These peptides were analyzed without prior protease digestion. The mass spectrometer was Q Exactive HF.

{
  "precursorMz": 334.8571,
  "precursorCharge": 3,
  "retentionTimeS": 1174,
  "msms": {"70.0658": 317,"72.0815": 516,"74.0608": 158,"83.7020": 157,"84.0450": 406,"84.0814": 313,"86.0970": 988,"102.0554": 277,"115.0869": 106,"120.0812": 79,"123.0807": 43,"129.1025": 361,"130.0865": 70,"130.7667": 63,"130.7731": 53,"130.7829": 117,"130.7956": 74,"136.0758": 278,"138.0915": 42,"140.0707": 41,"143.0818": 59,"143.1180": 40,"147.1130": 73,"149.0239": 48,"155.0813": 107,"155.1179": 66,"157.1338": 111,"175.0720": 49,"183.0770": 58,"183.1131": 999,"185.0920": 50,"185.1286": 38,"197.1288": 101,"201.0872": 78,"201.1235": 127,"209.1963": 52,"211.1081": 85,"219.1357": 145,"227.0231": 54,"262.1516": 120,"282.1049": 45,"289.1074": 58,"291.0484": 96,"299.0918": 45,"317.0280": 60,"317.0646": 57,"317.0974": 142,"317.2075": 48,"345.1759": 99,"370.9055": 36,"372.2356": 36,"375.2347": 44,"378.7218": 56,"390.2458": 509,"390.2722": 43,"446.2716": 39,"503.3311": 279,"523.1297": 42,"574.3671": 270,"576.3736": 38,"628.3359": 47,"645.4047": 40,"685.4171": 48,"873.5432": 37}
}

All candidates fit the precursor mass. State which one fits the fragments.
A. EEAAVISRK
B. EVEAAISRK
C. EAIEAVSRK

B - EVEAAISRK.

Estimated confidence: high, 99%
Interpreted peaks: 72.0815 (imm V), 74.0608 (y1++), 84.0450 (imm E-H2O), 84.0814 (imm K-NH3), 86.0970 (imm L/I), 102.0554 (a1), 129.1025 (y1-H2O), 130.0865 (y1-NH3), 147.1130 (y1), 201.1235 (a2), 211.1081 (b2-H2O), 372.2356 (y3-H2O), 378.7218 (y7-H2O++), 390.2458 (y3), 503.3311 (y4), 574.3671 (y5), 645.4047 (y6)